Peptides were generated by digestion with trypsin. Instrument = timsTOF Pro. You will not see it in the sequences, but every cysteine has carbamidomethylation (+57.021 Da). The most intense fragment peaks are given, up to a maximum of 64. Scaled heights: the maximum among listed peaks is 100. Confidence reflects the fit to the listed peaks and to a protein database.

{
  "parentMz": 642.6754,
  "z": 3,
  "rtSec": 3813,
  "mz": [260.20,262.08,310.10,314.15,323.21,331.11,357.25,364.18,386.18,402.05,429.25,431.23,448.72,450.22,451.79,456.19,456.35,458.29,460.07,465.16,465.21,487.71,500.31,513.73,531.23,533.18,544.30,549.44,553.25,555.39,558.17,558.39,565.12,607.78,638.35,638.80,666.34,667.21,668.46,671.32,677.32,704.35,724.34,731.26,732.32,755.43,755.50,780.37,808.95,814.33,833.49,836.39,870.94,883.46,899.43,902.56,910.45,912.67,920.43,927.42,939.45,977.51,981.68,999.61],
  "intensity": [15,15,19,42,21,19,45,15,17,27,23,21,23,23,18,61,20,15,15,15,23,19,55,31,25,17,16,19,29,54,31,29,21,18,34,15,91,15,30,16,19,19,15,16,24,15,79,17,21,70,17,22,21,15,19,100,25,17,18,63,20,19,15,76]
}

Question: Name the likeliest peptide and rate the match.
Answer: TCPKPDDLPFSIVVPLK, probability 99%

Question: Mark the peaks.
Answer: y2 = 260.20; b2 = 262.08; y3 = 357.25; y8^2 = 451.79; y9^2 = 500.31; y5 = 555.39; internal PKPDDL = 666.34; y6 = 668.46; b12-H2O^2 = 677.32; y7 = 755.50; b7 = 814.33; y8 = 902.56; b8 = 927.42; y9 = 999.61

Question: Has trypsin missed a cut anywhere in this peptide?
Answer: No.

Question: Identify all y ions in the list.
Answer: y2, y3, y5, y6, y7, y8 and y9.

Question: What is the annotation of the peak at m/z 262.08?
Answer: Assignment for m/z 262.08: b2, i.e. the first 2 residues (TC), charge 1+.

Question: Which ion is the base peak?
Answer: m/z 902.56: y8, the last 8 residues (FSIVVPLK), charge 1+.